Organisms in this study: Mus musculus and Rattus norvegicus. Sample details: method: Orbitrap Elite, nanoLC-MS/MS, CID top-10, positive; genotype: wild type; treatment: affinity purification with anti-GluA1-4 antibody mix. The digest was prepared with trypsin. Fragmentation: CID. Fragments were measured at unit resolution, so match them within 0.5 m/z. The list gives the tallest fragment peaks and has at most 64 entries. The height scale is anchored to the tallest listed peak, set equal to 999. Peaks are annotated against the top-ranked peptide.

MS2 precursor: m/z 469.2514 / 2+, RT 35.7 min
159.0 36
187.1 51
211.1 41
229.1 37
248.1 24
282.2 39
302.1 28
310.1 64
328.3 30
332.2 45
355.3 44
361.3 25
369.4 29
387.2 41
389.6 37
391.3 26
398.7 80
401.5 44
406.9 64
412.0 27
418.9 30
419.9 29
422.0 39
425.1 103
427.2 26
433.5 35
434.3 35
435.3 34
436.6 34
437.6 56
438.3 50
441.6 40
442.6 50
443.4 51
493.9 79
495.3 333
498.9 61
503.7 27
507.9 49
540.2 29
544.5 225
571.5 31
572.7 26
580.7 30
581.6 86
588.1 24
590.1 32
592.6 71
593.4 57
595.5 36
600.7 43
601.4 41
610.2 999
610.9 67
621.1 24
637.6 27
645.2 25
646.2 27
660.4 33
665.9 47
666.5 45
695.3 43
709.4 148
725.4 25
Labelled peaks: 332.2 y3; 495.3 y4; 610.2 y5; 709.4 y6; 398.7 y7^2+; 229.1 b2; 328.3 b3; 211.1 b2-H2O; 310.1 b3-H2O; 425.1 b4-H2O; 645.2 b6-H2O
Candidate sequences:
1) [Formyl]-LSVDYGKK (more likely than not)
2) LS[Formyl]VDYGKK (less likely)
The peaks do not settle the modification site.